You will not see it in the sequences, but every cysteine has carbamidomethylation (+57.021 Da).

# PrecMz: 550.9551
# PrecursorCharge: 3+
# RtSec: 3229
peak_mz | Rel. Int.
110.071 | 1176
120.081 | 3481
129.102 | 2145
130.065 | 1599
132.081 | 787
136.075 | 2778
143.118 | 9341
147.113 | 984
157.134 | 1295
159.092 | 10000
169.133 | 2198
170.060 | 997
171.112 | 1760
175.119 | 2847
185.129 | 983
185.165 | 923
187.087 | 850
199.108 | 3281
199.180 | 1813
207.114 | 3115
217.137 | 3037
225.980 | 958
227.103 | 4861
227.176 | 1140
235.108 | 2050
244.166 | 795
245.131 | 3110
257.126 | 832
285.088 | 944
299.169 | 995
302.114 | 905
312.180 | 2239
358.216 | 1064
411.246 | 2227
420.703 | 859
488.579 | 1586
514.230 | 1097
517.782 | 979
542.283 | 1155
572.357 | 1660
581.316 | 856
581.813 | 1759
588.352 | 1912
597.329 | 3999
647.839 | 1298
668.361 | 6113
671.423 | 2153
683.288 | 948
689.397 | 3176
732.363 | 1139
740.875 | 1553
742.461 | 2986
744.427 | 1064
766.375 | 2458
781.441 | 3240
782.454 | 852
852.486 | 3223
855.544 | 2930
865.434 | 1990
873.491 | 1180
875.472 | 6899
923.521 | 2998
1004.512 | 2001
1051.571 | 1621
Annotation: 175.12 [y1 +R], 312.18 [y2 +H], 411.25 [y3 +V], 597.33 [y4 +W], 299.17 [y4^2], 668.36 [y5 +A], 781.44 [y6 +I], 852.49 [y7 +A], 923.52 [y8 +A], 1051.57 [y9 +Q], 647.84 [y11^2 +DQ], 740.88 [y12^2 +W], 171.11 [b2 +GL], 517.78 [y9-NH3^2], 581.81 [y10-NH3^2], 732.36 [y12-NH3^2], 143.12 [a2], 157.13 [internal-AI-CO], 185.13 [internal-AI], 257.13 [internal-QQ], 302.11 [internal-WD], 110.07 [immonium H], 159.09 [immonium W]
Interpretation: GLWDQQAAIAWVHR
Reliability: firm
Calculated monoisotopic mass: 1649.8427 Da
Error: +0.5 ppm
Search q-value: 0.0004
Cleavage: one end was not made by the enzyme
Residues the ladder does not order: G1-L2, D4-Q5

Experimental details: The sample under study is from Scophthalmus maximus. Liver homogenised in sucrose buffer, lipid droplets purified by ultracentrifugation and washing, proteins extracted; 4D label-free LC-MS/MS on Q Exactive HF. Conditions of this sample: material: liver lipid droplets; time: 48 hours post-injection; treatment: PBS injection (control). Proteins were cut into peptides with trypsin. MS instrument: Q Exactive HF | fragmentation: HCD.